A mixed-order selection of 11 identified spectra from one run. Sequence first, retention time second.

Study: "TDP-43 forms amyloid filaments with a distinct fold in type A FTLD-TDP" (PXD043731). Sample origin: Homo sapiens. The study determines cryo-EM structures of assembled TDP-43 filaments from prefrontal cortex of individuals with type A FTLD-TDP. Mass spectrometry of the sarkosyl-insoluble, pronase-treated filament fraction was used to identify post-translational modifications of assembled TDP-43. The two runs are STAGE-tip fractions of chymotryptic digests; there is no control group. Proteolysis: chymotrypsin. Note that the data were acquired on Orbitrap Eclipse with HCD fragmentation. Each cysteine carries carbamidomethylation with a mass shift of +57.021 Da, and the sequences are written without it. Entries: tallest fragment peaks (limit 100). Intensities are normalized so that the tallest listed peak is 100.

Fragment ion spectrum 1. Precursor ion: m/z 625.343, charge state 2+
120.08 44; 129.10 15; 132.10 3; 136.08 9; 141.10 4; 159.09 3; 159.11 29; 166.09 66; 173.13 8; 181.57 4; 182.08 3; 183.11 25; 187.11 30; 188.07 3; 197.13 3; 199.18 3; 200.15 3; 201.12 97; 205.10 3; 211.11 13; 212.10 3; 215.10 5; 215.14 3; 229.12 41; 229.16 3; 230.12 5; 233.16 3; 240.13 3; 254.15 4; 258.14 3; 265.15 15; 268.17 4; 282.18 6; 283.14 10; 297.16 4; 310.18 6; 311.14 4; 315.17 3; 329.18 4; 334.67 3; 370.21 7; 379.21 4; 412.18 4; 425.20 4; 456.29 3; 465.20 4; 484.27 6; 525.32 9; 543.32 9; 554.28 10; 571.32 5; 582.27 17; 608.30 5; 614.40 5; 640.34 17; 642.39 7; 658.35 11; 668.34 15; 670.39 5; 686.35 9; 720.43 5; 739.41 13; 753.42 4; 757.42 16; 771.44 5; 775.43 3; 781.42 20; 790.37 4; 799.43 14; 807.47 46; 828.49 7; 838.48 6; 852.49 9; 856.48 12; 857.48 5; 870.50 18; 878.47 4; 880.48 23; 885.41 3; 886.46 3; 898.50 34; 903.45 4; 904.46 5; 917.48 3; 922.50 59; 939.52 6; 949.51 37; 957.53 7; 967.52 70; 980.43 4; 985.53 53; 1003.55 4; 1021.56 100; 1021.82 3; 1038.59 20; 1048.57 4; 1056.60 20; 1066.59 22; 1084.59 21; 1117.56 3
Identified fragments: 166.09 y1 +F; 265.15 y2 +V; 720.43 y6; 807.47 y7 +S; 922.50 y8 +D; 1021.56 y9 +V; 229.12 b2 +EV; 686.35 b6; 799.43 b7 +L; 898.50 b8 +V; 985.53 b9 +S; 1084.59 b10 +V; 1003.55 y9-H2O; 211.11 b2-H2O; 310.18 b3-H2O; 425.20 b4-H2O; 668.34 b6-H2O; 334.67 b6-H2O++; 781.42 b7-H2O; 880.48 b8-H2O; 967.52 b9-H2O; 484.27 b9-H2O++; 1066.59 b10-H2O; 201.12 a2; 658.35 a6; 771.44 a7; 870.50 a8; 957.53 a9; 1056.60 a10; 159.11 internal-VS-CO; 187.11 internal-VS; 215.10 internal-VD; 456.29 internal-SRLV; 120.08 immonium F
Suggested sequence: EVVDSRLVSVF
Estimated confidence: almost certain, 99%
Other contenders: none in contention
tR = 88.6 min

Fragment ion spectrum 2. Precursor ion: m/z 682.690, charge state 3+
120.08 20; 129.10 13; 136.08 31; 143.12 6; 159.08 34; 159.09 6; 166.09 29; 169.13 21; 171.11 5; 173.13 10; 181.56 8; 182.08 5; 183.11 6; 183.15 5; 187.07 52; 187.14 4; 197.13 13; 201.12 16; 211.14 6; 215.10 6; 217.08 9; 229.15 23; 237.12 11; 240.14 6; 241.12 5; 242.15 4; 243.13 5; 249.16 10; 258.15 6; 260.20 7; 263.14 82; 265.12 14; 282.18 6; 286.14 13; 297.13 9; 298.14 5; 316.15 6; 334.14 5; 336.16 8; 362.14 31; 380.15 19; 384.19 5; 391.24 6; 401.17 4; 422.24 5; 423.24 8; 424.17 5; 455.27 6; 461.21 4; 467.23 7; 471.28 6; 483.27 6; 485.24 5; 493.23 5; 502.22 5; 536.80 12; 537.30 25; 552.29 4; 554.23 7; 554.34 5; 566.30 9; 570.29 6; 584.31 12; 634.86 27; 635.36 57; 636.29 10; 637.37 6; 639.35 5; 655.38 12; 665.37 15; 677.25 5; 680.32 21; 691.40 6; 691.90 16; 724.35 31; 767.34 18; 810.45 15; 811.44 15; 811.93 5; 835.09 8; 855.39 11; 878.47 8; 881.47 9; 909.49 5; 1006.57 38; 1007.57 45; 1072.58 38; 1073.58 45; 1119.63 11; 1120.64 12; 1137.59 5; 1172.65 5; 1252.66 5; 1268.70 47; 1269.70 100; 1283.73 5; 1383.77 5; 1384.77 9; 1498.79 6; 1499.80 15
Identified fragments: 166.09 y1 +F; 263.14 y2 +P; 391.24 y3 +K; 1072.58 y9; 536.80 y9++; 1268.70 y11 +PV; 634.86 y11++; 691.40 y12++ +I; 187.07 b2 +DA; 286.14 b3 +V; 401.17 b4 +D; 502.22 b5 +T; 159.08 a2; 258.15 a3; 298.14 internal-VDT-H2O; 316.15 internal-VDT; 362.14 internal-DTY-H2O; 380.15 internal-DTY; 493.23 internal-DTYI; 120.08 immonium F; 136.08 immonium Y; 1073.58 y9 M+1
Suggested sequence: DAVDTYIPVPARDLEKPF
Estimated confidence: almost certain, 99%
Other contenders: none in contention
tR = 99.7 min

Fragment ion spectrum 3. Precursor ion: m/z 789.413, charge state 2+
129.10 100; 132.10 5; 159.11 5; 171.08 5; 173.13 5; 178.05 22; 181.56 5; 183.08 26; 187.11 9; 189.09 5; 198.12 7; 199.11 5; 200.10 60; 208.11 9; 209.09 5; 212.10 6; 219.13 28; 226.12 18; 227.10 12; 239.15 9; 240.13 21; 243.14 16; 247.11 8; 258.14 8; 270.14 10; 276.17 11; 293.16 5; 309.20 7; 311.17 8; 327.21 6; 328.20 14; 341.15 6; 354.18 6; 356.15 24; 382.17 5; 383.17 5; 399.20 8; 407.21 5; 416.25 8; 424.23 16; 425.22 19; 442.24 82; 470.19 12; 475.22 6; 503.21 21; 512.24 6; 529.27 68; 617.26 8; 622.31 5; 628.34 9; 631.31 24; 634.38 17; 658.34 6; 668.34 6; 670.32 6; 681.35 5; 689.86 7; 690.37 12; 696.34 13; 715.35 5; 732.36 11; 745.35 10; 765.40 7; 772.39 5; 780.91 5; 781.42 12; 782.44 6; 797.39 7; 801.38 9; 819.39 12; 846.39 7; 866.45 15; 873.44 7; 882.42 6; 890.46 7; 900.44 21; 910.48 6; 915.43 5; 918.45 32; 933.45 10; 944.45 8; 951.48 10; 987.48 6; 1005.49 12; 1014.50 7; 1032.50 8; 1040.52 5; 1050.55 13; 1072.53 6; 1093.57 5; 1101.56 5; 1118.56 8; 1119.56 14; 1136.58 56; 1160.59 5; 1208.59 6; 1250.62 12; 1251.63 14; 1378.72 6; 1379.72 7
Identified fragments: 132.10 y1 +L; 219.13 y2 +S; 634.38 y6; 910.48 y8 +EF; 1136.58 y10 +PE; 1250.62 y11 +N; 1378.72 y12 +K; 689.86 y12++; 200.10 b2 +AQ; 328.20 b3 +K; 442.24 b4 +N; 668.34 b6 +PE; 797.39 b7 +E; 944.45 b8 +F; 1072.53 b9 +K; 1118.56 y10-H2O; 1119.56 y10-NH3; 681.35 y12-NH3++; 183.08 b2-NH3; 311.17 b3-NH3; 424.23 b4-H2O; 425.22 b4-NH3; 715.35 b13-NH3++; 780.91 precursor-NH3++; 341.15 internal-NPE; 356.15 internal-PEE; 416.25 internal-KTSV; 470.19 internal-NPEE; 503.21 internal-PEEF; 631.31 internal-PEEFK; 732.36 internal-PEEFKT; 1251.63 y11 M+1; 1379.72 y12 M+1
Suggested sequence: AQKNPEEFKTSVSL
Estimated confidence: almost certain, 99%
Other contenders: none in contention
tR = 48.9 min

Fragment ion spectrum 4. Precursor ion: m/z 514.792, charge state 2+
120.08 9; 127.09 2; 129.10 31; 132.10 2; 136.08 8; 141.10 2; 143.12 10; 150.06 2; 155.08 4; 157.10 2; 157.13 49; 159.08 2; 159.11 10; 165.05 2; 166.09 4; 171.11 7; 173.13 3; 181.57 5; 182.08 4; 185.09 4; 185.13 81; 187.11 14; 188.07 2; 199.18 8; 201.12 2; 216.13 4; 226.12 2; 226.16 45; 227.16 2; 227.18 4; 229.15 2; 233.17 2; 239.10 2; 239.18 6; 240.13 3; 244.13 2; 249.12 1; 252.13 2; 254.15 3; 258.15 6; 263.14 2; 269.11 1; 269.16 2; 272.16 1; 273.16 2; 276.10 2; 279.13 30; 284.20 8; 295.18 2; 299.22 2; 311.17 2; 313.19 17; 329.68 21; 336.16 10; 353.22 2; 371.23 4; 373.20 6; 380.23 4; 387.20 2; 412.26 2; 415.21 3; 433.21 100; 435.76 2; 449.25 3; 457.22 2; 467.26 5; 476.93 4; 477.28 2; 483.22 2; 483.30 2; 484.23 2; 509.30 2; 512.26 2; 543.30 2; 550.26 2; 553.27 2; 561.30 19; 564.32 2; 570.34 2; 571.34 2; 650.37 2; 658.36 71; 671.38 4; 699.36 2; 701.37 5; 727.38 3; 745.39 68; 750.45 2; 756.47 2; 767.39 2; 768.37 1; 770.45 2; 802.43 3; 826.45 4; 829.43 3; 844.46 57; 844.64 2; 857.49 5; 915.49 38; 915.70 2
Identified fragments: 182.08 y1 +Y; 279.13 y2 +P; 336.16 y3 +G; 433.21 y4 +P; 561.30 y5 +K; 658.36 y6 +P; 329.68 y6++; 745.39 y7 +S; 373.20 y7++; 844.46 y8 +V; 915.49 y9 +A; 185.13 b2 +IA; 284.20 b3 +V; 371.23 b4 +S; 750.45 b8; 727.38 y7-H2O; 826.45 y8-H2O; 449.25 y9-H2O++; 353.22 b4-H2O; 157.13 a2; 127.09 internal-PG-CO; 143.12 internal-AV-CO; 155.08 internal-PG; 157.10 internal-SP-CO; 159.11 internal-VS-CO; 171.11 internal-AV; 185.09 internal-SP; 187.11 internal-VS; 226.16 internal-PK; 240.13 internal-AVS-H2O; 252.13 internal-PGP; 258.15 internal-AVS; 295.18 internal-SPK-H2O; 313.19 internal-SPK; 380.23 internal-PKPG; 412.26 internal-VSPK; 477.28 internal-PKPGP; 136.08 immonium Y
Suggested sequence: IAVSPKPGPY
Estimated confidence: almost certain, 99%
Other contenders: none in contention
tR = 37.7 min

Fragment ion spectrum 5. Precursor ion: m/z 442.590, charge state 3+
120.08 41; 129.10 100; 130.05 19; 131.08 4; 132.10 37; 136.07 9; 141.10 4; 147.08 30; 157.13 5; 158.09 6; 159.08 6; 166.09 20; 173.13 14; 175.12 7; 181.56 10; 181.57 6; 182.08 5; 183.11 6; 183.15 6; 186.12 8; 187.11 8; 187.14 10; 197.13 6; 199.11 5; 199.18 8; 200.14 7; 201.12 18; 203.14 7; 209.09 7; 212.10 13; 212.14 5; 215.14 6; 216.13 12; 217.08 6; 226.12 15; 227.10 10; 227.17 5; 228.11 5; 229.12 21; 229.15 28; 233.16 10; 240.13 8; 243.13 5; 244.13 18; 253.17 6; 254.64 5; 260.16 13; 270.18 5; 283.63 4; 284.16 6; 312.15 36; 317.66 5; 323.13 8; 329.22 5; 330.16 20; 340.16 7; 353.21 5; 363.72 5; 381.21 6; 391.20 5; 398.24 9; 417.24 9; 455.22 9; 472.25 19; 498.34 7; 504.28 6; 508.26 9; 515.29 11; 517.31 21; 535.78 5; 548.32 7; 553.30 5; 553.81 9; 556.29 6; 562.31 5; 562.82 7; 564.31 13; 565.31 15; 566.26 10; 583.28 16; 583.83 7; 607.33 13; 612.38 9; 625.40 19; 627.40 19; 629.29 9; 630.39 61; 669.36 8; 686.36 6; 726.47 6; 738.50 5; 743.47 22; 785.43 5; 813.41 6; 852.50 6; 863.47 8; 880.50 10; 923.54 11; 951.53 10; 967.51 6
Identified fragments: 132.10 y1 +L; 203.14 y2 +A; 517.31 y5 +RAS; 630.39 y6 +I; 743.47 y7 +L; 244.13 b2 +KD; 455.22 b4 +PN; 228.11 b4++; 583.28 b5 +Q; 562.31 b10++; 612.38 y6-H2O; 363.72 y7-NH3++; 226.12 b2-H2O; 227.10 b2-NH3; 566.26 b5-NH3; 283.63 b5-NH3++; 553.30 b10-H2O++; 216.13 a2; 340.16 internal-PNQ
Suggested sequence: KDPNQLIRASAL
Estimated confidence: almost certain, 99%
Other contenders: none in contention
tR = 51.1 min

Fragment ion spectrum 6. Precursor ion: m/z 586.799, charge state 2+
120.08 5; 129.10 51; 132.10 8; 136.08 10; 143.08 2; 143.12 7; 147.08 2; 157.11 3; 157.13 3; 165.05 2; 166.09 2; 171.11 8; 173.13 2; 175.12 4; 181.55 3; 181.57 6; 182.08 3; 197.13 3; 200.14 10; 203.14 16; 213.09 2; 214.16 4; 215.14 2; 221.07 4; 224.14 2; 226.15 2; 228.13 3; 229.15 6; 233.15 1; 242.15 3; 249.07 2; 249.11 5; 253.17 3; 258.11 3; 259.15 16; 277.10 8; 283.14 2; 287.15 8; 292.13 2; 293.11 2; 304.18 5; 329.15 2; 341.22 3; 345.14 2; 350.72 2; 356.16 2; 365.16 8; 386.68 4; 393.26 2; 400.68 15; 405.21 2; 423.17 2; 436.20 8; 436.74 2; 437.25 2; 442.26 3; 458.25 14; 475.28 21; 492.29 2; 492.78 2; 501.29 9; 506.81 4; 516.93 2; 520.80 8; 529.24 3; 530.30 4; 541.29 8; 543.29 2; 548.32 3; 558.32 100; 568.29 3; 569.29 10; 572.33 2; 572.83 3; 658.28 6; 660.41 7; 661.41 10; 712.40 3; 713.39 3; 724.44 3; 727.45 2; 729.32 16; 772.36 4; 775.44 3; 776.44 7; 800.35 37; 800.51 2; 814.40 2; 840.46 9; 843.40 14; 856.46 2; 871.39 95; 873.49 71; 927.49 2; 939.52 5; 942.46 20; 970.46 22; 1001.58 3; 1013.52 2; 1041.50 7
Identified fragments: 132.10 y1 +L; 203.14 y2 +A; 143.08 b2 +AA; 529.24 b5 +RDD; 658.28 b6 +E; 729.32 b7 +A; 365.16 b7++; 800.35 b8 +A; 400.68 b8++; 871.39 b9 +A; 436.20 b9++; 970.46 b10 +V; 1041.50 b11 +A; 356.16 b7-H2O++; 772.36 a8; 843.40 a9; 942.46 a10; 242.15 internal-AAV
Suggested sequence: AARDDEAAAVAL
Estimated confidence: almost certain, 99%
Other contenders: none in contention
tR = 42.2 min

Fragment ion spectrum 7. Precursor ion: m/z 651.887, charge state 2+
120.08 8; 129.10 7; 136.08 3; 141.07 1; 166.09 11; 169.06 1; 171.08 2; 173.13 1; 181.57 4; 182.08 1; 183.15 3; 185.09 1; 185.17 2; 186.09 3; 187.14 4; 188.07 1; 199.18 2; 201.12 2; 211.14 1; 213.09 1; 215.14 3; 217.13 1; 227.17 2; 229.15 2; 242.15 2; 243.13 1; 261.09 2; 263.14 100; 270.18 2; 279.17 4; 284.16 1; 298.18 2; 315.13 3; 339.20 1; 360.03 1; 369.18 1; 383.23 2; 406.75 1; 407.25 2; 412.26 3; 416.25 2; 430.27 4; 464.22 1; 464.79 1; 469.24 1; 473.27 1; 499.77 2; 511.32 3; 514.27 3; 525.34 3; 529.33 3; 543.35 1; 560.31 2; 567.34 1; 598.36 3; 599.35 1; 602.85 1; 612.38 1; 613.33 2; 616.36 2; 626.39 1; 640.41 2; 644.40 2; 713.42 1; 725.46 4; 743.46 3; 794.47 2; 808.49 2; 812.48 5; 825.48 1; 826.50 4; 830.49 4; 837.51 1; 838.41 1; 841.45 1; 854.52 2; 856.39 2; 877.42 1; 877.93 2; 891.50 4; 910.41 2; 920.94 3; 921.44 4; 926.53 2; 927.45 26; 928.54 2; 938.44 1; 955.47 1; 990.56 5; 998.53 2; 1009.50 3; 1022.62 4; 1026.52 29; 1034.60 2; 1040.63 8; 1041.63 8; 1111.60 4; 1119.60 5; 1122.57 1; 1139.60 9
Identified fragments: 166.09 y1 +F; 263.14 y2 +P; 473.27 y4 +PI; 560.31 y5 +S; 215.14 b2 +TI; 430.27 b4 +KS; 543.35 b5 +I; 644.40 b6 +T; 743.46 b7 +V; 830.49 b8 +S; 1040.63 b10 +PI; 412.26 b4-H2O; 525.34 b5-H2O; 626.39 b6-H2O; 725.46 b7-H2O; 812.48 b8-H2O; 406.75 b8-H2O++; 1022.62 b10-H2O; 187.14 a2; 173.13 internal-SI-CO; 183.15 internal-PI-CO; 185.09 internal-SP; 201.12 internal-SI; 211.14 internal-PI; 284.16 internal-VSP; 298.18 internal-SPI; 120.08 immonium F; 1041.63 b10 M+1
Suggested sequence: TIKSITVSPIPF
Estimated confidence: almost certain, 99%
Other contenders: none in contention
tR = 99.0 min

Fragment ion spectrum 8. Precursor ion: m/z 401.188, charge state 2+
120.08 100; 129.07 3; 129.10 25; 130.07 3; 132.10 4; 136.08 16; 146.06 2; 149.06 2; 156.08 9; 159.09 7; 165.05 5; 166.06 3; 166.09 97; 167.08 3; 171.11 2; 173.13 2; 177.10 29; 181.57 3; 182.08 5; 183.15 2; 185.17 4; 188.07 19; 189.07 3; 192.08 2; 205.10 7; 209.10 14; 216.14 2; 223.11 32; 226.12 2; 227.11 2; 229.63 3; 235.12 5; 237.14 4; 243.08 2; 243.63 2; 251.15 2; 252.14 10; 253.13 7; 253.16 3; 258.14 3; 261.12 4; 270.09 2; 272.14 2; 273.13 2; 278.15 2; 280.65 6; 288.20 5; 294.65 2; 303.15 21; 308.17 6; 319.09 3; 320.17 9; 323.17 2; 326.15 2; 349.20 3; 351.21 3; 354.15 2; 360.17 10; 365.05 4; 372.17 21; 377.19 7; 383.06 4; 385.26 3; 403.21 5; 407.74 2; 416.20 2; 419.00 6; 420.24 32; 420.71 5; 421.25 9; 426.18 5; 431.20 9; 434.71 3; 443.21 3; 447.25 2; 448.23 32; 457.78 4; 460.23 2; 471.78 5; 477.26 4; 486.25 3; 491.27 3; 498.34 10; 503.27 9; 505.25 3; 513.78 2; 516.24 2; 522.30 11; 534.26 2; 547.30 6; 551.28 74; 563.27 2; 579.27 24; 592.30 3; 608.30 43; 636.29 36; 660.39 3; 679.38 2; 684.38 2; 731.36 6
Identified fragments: 166.09 y1 +F; 223.11 y2 +G; 320.17 b2 +YR; 377.19 b3 +G; 448.23 b4 +A; 579.27 b5 +M; 636.29 b6 +G; 205.10 y2-H2O; 303.15 b2-NH3; 360.17 b3-NH3; 431.20 b4-NH3; 349.20 a3; 420.24 a4; 551.28 a5; 608.30 a6; 129.07 internal-GA; 189.07 internal-MG; 120.08 immonium F; 136.08 immonium Y
Suggested sequence: YRGAMGF
Estimated confidence: almost certain, 98%
Other contenders: none in contention
tR = 42.0 min

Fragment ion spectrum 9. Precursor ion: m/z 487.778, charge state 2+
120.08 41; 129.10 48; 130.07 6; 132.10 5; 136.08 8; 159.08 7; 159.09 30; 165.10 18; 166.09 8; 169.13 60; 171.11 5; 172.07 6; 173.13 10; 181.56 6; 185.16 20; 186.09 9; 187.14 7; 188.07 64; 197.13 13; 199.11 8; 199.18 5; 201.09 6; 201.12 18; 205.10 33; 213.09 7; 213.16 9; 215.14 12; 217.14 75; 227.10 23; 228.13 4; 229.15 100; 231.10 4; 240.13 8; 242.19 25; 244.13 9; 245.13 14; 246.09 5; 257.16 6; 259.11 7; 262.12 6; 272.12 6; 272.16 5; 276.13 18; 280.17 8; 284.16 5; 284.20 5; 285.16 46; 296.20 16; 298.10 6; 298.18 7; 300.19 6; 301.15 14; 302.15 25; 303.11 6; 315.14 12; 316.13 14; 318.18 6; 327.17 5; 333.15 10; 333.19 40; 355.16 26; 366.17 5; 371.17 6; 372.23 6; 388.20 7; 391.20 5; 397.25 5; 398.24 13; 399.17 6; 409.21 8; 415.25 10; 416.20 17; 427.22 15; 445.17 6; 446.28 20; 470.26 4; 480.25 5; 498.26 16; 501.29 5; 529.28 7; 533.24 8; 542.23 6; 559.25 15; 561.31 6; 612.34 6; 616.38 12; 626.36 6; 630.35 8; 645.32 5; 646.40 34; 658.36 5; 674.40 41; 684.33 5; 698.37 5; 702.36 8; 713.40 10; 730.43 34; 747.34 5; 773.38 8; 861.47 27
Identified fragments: 205.10 y1 +W; 333.19 y2 +K; 446.28 y3 +I; 616.38 y5 +GI; 730.43 y6 +N; 861.47 y7 +M; 245.13 b2 +IM; 416.20 b4 +NG; 529.28 b5 +I; 713.40 y6-NH3; 399.17 b4-NH3; 217.14 a2; 388.20 a4; 501.29 a5; 284.20 internal-GII; 285.16 internal-NGI; 303.11 internal-MNG; 398.24 internal-NGII; 159.09 immonium W
Suggested sequence: IMNGIIKW
Estimated confidence: almost certain, 99%
Other contenders: none in contention
tR = 89.2 min

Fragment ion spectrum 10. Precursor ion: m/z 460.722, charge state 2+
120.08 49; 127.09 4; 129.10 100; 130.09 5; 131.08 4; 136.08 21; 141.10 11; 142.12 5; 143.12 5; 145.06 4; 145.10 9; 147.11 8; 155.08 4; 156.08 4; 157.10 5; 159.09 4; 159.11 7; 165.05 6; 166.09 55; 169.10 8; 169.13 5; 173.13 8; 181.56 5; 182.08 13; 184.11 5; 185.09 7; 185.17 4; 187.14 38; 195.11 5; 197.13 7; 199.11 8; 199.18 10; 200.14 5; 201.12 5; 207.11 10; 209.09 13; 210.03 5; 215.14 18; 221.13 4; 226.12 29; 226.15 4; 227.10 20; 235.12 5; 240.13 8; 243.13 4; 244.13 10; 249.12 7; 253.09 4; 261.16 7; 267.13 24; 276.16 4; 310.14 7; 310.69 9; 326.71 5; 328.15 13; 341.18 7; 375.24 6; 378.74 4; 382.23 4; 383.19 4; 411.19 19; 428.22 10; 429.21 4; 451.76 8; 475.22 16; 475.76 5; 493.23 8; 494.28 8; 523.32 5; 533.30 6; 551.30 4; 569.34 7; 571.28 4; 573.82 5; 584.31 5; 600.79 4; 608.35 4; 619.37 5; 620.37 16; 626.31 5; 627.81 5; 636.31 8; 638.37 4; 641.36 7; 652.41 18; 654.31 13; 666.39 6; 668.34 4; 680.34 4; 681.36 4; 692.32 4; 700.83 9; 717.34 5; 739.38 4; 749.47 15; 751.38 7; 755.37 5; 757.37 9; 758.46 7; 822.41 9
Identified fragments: 166.09 y1 +F; 267.13 y2 +T; 493.23 y4 +PE; 244.13 b2 +DK; 341.18 b3 +P; 428.22 b4 +S; 654.31 b6 +PE; 249.12 y2-H2O; 475.22 y4-H2O; 226.12 b2-H2O; 227.10 b2-NH3; 411.19 b4-NH3; 626.31 a6; 310.14 internal-PET-H2O; 328.15 internal-PET; 120.08 immonium F
Suggested sequence: DKPSPETF
Estimated confidence: highly likely, 95%
Other contenders: none in contention
tR = 28.7 min

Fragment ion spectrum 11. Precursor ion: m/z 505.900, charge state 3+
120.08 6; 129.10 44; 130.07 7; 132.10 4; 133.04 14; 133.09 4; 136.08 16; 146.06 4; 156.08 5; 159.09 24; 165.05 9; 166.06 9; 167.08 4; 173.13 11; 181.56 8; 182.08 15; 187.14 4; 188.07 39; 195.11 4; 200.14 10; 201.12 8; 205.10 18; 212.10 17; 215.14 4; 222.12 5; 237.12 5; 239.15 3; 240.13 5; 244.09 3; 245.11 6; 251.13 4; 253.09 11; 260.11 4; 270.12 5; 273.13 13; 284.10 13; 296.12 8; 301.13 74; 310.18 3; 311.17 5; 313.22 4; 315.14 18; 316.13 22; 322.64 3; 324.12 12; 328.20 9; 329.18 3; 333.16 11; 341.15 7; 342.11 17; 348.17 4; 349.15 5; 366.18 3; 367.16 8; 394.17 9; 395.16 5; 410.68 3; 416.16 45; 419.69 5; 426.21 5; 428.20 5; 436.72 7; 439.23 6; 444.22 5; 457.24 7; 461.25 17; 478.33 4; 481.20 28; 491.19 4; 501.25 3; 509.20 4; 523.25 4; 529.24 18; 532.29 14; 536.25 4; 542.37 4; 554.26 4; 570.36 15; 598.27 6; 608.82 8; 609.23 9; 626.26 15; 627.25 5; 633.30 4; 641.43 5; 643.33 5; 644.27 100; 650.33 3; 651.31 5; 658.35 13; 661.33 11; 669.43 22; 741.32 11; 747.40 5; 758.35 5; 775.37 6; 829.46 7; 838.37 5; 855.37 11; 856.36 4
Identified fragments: 205.10 y1 +W; 333.16 y2 +Q; 461.25 y3 +K; 532.29 y4 +A; 661.33 y5 +E; 775.37 y6 +N; 436.72 y7++ +P; 301.13 b2 +YH; 416.16 b3 +D; 529.24 b4 +L; 644.27 b5 +D; 322.64 b5++; 741.32 b6 +P; 855.37 b7 +N; 315.14 y2-H2O; 316.13 y2-NH3; 444.22 y3-NH3; 758.35 y6-NH3; 428.20 y7-NH3++; 626.26 b5-H2O; 273.13 a2; 501.25 a4; 200.14 internal-AK; 212.10 internal-PN; 244.09 internal-NE; 253.09 internal-HD; 311.17 internal-EAK-H2O; 328.20 internal-AKQ; 329.18 internal-EAK; 341.15 internal-PNE; 366.18 internal-HDL; 457.24 internal-EAKQ; 481.20 internal-HDLD; 136.08 immonium Y; 159.09 immonium W
Suggested sequence: YHDLDPNEAKQW
Estimated confidence: almost certain, 99%
Other contenders: none in contention
tR = 45.2 min